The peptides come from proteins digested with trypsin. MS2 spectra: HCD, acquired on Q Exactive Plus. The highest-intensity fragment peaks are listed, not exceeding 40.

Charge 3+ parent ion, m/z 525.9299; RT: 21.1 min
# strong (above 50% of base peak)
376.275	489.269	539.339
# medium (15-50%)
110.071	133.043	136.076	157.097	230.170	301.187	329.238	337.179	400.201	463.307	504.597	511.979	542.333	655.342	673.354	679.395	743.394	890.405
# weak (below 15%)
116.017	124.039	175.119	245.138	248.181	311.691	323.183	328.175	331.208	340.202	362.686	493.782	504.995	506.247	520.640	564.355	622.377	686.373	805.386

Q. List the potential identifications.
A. [TMT6plex]-VC[Carbamidomethyl]PSC[Carbamidomethyl]GM[Oxidation]YK[TMT6plex]
How sure: very high, 99%

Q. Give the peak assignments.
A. y1 (376.275); y2 (539.339); y3 (686.373); y4 (743.394); b1 (329.238); b2 (489.269); b4 (673.354); b6 (890.405); y3-CH4SO (622.377); y4-CH4SO (679.395); b4-H2O (655.342); prec-CH4SO^3+ (504.597); imm C(cam) (133.043); imm Y (136.076); intact tag (230.170)

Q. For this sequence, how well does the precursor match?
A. +1.1 ppm, based on a calculated m/z of 525.9293.

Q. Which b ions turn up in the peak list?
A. b1, b2, b4 and b6.

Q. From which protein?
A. Large ribosomal subunit protein bL32 (rpmF, A0A6P1ZDM5), residues 41 to 49.